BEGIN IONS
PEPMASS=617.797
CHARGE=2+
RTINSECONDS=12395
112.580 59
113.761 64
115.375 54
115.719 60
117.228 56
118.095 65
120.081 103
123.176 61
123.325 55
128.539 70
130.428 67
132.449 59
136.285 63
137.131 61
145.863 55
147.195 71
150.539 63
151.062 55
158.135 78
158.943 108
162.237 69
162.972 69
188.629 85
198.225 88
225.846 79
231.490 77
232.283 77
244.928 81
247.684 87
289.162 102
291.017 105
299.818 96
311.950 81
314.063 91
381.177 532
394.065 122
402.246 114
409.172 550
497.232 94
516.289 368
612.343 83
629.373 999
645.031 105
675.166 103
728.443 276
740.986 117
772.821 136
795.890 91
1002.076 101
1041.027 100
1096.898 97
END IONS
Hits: {"[Gln->pyro-Glu]-QDS[Phospho]LVINLNR": 0.99}
Elemental formula: C49H84N15O20P
Share of listed intensity explained: 40%
Precursor neutral mass: 1233.579 Da
Residues the ladder does not order: Q1-S3, N9-R10
Peak labels: 289.162 -> y(2) | 394.065 -> b(3) | 402.246 -> y(3) | 409.172 -> b(4)-H3PO4 | 516.289 -> y(4) | 612.343 -> y(5)-NH3 | 629.373 -> y(5) | 728.443 -> y(6)

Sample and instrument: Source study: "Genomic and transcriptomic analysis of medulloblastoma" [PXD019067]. The sample was obtained from Mus musculus. Recorded for this sample: material: cerebellar neural progenitor cells (primary culture); extract: phosphopeptides. Proteolysis was carried out with trypsin. The peptides were measured on LTQ Orbitrap Elite.